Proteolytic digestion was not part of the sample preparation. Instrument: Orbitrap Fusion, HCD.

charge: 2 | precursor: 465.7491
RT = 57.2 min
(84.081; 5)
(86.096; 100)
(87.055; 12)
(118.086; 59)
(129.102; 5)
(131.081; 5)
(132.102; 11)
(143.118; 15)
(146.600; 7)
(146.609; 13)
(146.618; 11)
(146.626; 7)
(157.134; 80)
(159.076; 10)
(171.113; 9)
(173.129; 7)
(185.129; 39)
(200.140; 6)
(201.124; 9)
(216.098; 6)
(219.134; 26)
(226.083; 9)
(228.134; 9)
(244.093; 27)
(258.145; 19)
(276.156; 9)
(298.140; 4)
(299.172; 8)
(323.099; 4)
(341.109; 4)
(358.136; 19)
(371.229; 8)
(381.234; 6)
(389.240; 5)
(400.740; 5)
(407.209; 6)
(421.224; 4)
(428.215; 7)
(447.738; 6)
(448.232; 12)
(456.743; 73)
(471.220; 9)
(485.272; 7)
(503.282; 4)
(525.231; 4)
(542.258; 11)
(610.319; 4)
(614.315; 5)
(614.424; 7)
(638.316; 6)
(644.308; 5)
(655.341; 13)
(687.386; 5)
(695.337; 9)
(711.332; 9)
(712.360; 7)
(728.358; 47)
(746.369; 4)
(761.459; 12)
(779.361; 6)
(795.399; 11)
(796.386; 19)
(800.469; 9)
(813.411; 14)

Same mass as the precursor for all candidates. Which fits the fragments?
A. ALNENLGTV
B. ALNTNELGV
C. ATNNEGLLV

A = ALNENLGTV.

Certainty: 99%
Peak annotations: 86.096 is immonium L/I, 87.055 is immonium N, 118.086 is y1, 131.081 is GT-CO internal, 143.118 is LG-CO internal, 157.134 is a2, 159.076 is GT internal, 171.113 is LG internal, 185.129 is b2, 200.140 is LN-CO internal, 201.124 is y2-H2O, 216.098 is NE-CO internal, 219.134 is y2, 226.083 is NE-H2O internal, 228.134 is LN internal, 244.093 is NE internal, 258.145 is y3-H2O, 276.156 is y3, 299.172 is b3, 358.136 is NEN internal, 371.229 is y4-H2O, 389.240 is y4, 428.215 is b4, 456.743 is parent-H2O 2+, 471.220 is LNEN internal, 485.272 is y5-H2O, 503.282 is y5, 525.231 is b5-NH3, 542.258 is b5, 614.315 is y6-H2O, 638.316 is b6-NH3, 655.341 is b6, 695.337 is b7-NH3, 712.360 is b7, 728.358 is y7-H2O, 746.369 is y7, 795.399 is b8-H2O, 796.386 is b8-NH3, 813.411 is b8